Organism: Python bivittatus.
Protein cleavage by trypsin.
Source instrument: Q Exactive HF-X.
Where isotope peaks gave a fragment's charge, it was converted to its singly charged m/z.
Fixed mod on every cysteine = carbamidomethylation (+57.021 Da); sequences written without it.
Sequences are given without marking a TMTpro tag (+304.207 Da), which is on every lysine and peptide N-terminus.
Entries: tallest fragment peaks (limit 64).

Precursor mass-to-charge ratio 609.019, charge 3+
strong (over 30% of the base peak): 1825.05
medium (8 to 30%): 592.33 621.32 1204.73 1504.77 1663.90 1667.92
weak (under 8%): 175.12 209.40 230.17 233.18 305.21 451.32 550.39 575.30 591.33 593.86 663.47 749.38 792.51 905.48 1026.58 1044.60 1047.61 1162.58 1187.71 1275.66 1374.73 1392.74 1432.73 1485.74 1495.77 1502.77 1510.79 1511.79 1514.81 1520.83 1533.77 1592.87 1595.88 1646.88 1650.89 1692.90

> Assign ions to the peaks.
305.21 -> whole tag; 451.32 -> y1; 550.39 -> y2; 593.86 -> y7-18^2; 621.32 -> b3; 663.47 -> y3; 749.38 -> b4; 792.51 -> y4; 905.48 -> b5; 1162.58 -> b7; 1187.71 -> y7-17; 1204.73 -> y7; 1275.66 -> b8; 1374.73 -> b9; 1825.05 -> precursor

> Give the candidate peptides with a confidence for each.
SNDQRQEIVK (99%)

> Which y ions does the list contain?
y1, y2, y3, y4 and y7.

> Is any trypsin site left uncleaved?
1 (after R5).

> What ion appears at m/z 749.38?
At m/z 749.38 the ion is b4, which denotes the first 4 residues (SNDQ), charge 1+.

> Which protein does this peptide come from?
Annexin (ANXA6, A0A9F2NVL4), residues 189 to 198.